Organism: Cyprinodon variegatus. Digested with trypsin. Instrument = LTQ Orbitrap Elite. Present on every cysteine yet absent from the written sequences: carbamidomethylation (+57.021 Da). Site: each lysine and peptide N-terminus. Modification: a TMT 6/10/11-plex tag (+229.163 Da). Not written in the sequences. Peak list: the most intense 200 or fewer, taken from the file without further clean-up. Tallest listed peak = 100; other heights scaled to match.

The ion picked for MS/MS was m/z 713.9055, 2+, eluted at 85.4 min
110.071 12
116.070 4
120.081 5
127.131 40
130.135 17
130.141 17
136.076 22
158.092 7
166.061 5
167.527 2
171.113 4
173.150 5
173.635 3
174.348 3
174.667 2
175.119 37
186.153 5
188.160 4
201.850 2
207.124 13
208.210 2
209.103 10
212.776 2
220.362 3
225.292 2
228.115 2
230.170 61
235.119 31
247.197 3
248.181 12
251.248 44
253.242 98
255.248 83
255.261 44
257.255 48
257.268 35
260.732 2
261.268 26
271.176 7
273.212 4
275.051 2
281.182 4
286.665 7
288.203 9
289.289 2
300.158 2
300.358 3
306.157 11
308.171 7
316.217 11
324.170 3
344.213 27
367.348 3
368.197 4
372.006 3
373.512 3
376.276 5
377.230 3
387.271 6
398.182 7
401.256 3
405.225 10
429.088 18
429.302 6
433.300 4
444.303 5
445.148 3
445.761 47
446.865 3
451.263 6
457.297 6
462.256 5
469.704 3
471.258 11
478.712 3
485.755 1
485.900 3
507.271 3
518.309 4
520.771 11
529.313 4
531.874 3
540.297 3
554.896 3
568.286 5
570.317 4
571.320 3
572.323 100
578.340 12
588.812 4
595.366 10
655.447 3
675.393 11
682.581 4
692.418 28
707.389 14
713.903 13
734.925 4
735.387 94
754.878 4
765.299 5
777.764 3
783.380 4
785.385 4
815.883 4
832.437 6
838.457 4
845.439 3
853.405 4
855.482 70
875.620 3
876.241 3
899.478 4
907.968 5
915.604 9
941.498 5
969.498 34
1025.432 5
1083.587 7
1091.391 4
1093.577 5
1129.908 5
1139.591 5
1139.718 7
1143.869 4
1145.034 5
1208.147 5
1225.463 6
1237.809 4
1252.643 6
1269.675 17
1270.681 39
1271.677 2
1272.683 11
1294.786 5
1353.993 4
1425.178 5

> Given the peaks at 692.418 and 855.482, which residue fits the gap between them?
Spacing 163.064 -> tyrosine (Y), residue mass 163.063.

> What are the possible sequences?
NLDYPHAVLR, 99%

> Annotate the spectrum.
175.119 y1; 288.203 y2; 387.271 y3; 595.366 y5; 692.418 y6; 855.482 y7; 485.755 y8 2+; 1083.587 y9; 344.213 b1; 457.297 b2; 572.323 b3; 735.387 b4; 832.437 b5; 969.498 b6; 520.771 b7 2+; 158.092 y1-NH3; 271.176 y2-NH3; 578.340 y5-NH3; 675.393 y6-NH3; 838.457 y7-NH3; 316.217 a1; 429.302 a2; 707.389 a4; 941.498 a6; 713.903 precursor 2+; 306.157 internal PHA; 308.171 internal HAV; 398.182 internal YPH; 405.225 internal PHAV; 518.309 internal PHAVL; 110.071 immonium H; 136.076 immonium Y; 230.170 whole tag; 127.131 tag reporter; 130.135 tag reporter; 130.141 tag reporter

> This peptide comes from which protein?
Acid ceramidase N-terminal domain-containing protein (A0A3Q2DD85), residues 141 to 150.